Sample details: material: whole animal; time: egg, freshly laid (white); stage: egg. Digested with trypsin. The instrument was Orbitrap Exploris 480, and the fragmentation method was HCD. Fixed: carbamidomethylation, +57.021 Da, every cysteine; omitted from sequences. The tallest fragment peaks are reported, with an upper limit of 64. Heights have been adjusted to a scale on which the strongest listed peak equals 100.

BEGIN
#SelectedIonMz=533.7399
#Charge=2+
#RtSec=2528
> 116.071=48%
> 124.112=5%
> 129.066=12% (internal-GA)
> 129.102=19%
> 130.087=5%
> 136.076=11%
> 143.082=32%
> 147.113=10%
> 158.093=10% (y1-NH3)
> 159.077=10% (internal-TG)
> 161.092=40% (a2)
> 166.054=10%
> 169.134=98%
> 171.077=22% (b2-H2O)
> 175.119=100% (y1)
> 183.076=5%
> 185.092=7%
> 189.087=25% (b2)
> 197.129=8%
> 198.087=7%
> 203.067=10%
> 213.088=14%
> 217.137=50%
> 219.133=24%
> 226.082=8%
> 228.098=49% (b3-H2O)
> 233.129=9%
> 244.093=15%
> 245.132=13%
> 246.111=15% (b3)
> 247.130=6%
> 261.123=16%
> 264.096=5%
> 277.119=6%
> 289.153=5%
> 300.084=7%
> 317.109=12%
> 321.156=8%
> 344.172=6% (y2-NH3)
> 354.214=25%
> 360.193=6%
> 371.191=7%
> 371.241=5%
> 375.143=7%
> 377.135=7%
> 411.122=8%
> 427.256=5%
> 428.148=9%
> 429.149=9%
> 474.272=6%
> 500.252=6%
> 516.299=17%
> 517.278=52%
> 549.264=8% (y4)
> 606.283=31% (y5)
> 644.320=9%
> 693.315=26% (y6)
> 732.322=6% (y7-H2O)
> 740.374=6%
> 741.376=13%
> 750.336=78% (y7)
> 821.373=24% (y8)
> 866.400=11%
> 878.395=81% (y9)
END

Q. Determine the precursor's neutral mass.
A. 1065.465 Da, which is the difference m/z − 1.00728 multiplied by 2.

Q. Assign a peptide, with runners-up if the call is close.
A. STGAGSGGMWR
Conf.: near certain

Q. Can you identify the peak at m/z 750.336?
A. The ion y7 gives the peak at m/z 750.336; it corresponds to the last 7 residues (GSGGMWR), charge 1+.